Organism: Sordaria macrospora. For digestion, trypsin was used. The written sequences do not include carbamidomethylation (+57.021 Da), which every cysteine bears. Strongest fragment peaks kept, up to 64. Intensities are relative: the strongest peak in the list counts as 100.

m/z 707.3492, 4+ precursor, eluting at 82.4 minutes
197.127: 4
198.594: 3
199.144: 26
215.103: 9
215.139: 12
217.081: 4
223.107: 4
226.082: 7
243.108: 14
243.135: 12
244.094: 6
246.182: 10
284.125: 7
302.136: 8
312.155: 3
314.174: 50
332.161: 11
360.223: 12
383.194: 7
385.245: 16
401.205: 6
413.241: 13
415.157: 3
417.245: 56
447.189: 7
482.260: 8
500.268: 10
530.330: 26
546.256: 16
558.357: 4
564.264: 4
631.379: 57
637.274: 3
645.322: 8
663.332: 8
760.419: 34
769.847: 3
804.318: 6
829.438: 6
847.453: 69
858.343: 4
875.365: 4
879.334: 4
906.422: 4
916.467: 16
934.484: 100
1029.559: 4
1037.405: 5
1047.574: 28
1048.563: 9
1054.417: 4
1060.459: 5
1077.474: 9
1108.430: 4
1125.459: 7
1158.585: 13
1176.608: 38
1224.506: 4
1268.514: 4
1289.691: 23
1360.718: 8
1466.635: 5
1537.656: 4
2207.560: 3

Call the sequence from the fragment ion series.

The precursor ion (m/z 707.3492, charge 4+) has a neutral mass of 2825.368 Da.

Stepping through the y ions from the C-terminus, beginning from water plus a proton (19.018):
y2 246.182: +227.164 = a mass that would fit K + V
y3 360.223: +114.041 = N
y4 417.245: +57.022 = G
y5 530.330: +113.085 = L/I
y6 631.379: +101.049 = T
y7 760.419: +129.040 = E
y8 847.453: +87.034 = S
y9 934.484: +87.031 = S
y10 1047.574: +113.090 = L/I
y11 1176.608: +129.034 = E
y12 1289.691: +113.083 = L/I
y13 1360.718: +71.027 = A
From the end of the y ladder to the whole peptide (MH+): 1465.66 = an unassigned stretch

b series, read from the N-terminus, starting from a proton (1.007):
b2 199.144: +198.137 = a mass that would fit V + V
b3 314.174: +115.030 = D
b4 413.241: +99.067 = V
b5 500.268: +87.027 = S
b6 663.332: +163.064 = Y
b ion 906.422: +243.090 = a mass that would fit D + Q, or E + N, or G + W
b ion 1077.474: +171.052 = a mass that would fit G + N
b ion 1466.635: +389.161 = an unassigned stretch

Combined: <198.137>DVSY<243.090><171.052><389.161>ALELSSETLGN<227.164>. These steps give only the mass of each gap. Any L could be I.

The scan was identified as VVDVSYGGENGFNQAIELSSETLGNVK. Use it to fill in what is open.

The gap of 198.137 is VV, calculated 198.137.
The gap of 243.090 is GGE, calculated 243.086.
The gap of 171.052 is NG, calculated 171.064.
The gap of 389.161 is FNQ, calculated 389.170.
The gap of 227.164 is VK, calculated 227.163.
Peptide mass: 2825.372 Da (calculated).

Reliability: 99%
Interpreted peaks: 246.182: y2+, 360.223: y3+, 417.245: y4+, 530.330: y5+, 631.379: y6+, 760.419: y7+, 847.453: y8+, 934.484: y9+, 1047.574: y10+, 1176.608: y11+, 1289.691: y12+, 1360.718: y13+, 199.144: b2+, 314.174: b3+, 413.241: b4+, 500.268: b5+, 663.332: b6+, 906.422: b9+, 1077.474: b11+, 1466.635: b14+, 829.438: y8-H2O+, 916.467: y9-H2O+, 1029.559: y10-H2O+, 1158.585: y11-H2O+, 482.260: b5-H2O+, 645.322: b6-H2O+, 1060.459: b11-NH3+, 385.245: a4+, 197.127: internal TL-H2O, 215.103: internal VD, 215.139: internal TL, 217.081: internal SE, 226.082: internal EN-H2O, 243.108: internal NQ, 243.135: internal IE, 244.094: internal EN, 284.125: internal DVS-H2O, 302.136: internal DVS, 401.205: internal VDVS